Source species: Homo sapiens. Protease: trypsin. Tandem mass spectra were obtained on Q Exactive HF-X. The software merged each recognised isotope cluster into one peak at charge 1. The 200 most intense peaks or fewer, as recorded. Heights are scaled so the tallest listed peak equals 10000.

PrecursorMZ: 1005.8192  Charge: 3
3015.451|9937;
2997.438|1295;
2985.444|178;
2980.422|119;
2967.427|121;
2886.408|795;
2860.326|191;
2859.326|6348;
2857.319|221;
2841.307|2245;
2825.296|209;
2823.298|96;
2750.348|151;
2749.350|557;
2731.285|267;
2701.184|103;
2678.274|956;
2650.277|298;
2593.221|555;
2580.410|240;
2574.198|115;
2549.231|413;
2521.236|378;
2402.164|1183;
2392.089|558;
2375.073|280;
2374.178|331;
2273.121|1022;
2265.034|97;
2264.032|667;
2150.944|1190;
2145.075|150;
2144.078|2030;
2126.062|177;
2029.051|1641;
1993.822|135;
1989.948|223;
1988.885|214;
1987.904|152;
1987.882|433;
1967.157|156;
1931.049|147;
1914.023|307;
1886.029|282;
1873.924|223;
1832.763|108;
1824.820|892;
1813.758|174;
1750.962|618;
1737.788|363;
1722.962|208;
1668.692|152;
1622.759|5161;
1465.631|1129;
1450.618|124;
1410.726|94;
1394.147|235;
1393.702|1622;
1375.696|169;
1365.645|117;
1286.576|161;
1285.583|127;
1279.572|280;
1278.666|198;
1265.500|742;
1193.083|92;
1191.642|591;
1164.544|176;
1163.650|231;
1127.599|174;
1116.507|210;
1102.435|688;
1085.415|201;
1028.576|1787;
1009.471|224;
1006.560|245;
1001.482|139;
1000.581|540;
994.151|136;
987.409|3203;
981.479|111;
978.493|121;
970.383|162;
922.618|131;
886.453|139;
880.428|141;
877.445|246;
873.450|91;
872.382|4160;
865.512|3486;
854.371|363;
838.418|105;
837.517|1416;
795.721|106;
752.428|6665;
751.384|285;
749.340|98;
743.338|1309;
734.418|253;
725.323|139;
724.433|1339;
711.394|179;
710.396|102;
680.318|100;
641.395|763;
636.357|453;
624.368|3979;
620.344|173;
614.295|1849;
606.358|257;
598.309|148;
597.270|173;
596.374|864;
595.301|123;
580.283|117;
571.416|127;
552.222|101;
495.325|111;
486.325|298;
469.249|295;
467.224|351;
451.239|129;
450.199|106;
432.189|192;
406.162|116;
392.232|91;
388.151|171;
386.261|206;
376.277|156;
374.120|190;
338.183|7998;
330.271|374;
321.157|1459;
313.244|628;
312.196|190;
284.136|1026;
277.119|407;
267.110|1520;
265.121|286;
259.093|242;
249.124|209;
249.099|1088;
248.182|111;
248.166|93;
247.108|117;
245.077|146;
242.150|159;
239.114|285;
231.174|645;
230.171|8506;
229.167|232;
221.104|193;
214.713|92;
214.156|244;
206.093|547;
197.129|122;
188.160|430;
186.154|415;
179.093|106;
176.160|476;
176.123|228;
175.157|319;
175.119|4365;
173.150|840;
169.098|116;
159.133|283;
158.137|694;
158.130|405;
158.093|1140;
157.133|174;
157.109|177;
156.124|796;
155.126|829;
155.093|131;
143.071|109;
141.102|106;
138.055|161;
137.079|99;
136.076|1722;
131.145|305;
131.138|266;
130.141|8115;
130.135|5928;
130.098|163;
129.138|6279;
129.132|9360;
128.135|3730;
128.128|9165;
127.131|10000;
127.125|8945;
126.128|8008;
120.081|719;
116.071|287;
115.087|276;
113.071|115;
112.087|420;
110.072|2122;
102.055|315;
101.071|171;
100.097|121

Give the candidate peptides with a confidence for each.
#1 (ac)-SHK(tmt)QIYYSDK(tmt)YDDEEFEYR [99%]

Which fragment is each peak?
127.131 (reporter ion) | 3015.451 (precursor+) | 129.132 (reporter ion) | 128.128 (reporter ion) | 127.125 (reporter ion) | 230.171 (whole tag) | 130.141 (reporter ion) | 126.128 (reporter ion) | 338.183 (y2+) | 752.428 (b4+) | 129.138 (reporter ion) | 130.135 (reporter ion) | 1622.759 (y10+) | 175.119 (y1+) | 872.382 (y6+) | 624.368 (b3+) | 128.135 (reporter ion) | 865.512 (b5+) | 987.409 (y7+) | 110.072 (imm. H) | 2144.078 (b13+) | 614.295 (y4+) | 1028.576 (b6+) | 136.076 (imm. Y) | 2029.051 (b12+) | 1393.702 (b9+) | 267.110 (b2+) | 321.157 (y2-NH3+) | 837.517 (a5+) | 724.433 (a4+) | 743.338 (y5+) | 2150.944 (y14+) | 2402.164 (b15+) | 158.093 (y1-NH3+) | 249.099 (b2-H2O+) | 2273.121 (b14+) | 2678.274 (b17+) | 1824.820 (y12+) | 596.374 (a3+) | 2886.408 (y18+) | 1265.500 (y9+) | 120.081 (imm. F) | 1102.435 (y8+) | 2264.032 (y15+) | 231.174 (whole tag M+1) | 1750.962 (b10+) | 1191.642 (b7+) | 2392.089 (y16+) | 2749.350 (y17+) | 1000.581 (a6+) | 636.357 (int(DK(tmt)Y)) | 1987.882 (y13+) | 112.087 (imm. R-NH3) | 2549.231 (b16+) | 277.119 (int(EF)) | 2521.236 (a16+) | 1737.788 (y11+) | 854.371 (y6-H2O+) | 467.224 (y3+) | 2374.178 (a15+) | 102.055 (a1+) | 1914.023 (b11+) | 131.145 (reporter ion) | 486.325 (int(K(tmt)Q)) | 2650.277 (a17+) | 751.384 (int(DK(tmt)YD)) | 239.114 (a2+) | 1886.029 (a11+) | 2375.073 (y16-NH3+) | 131.138 (reporter ion) | 606.358 (b3-H2O+) | 734.418 (b4-H2O+) | 214.156 (int(QI-CO)) | 259.093 (int(EE)) | 1163.650 (a7+) | 176.123 (y1+ M+1) | 1988.885 (y13+ M+1) | 249.124 (int(EF-CO)) | 1722.962 (a10+) | 1085.415 (y8-NH3+) | 1278.666 (b8+) | 374.120 (int(DEE)) | 157.109 (y1-H2O+) | 2126.062 (b13-H2O+) | 597.270 (y4-NH3+) | 388.151 (int(EEF-H2O)) | 101.071 (imm. Q) | 1375.696 (b9-H2O+) | 970.383 (y7-NH3+) | 242.150 (int(QI)) | 2750.348 (y17+ M+1) | 2145.075 (b13+ M+1) | 245.077 (int(DE)) | 725.323 (y5-H2O+) | 406.162 (int(EEF)) | 495.325 (int(HK(tmt))) | 450.199 (y3-NH3+) | 137.079 (imm. Y M+1) | 2265.034 (y15+ M+1)

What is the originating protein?
Cyclin-dependent kinases regulatory subunit 1 (CKS1B, P61024), residues 2 to 20.

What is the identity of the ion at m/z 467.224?
That peak, m/z 467.224, is y3+: the last 3 residues (EYR), charge 1+.

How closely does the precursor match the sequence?
Calc. m/z 1005.8186, error +0.6 ppm.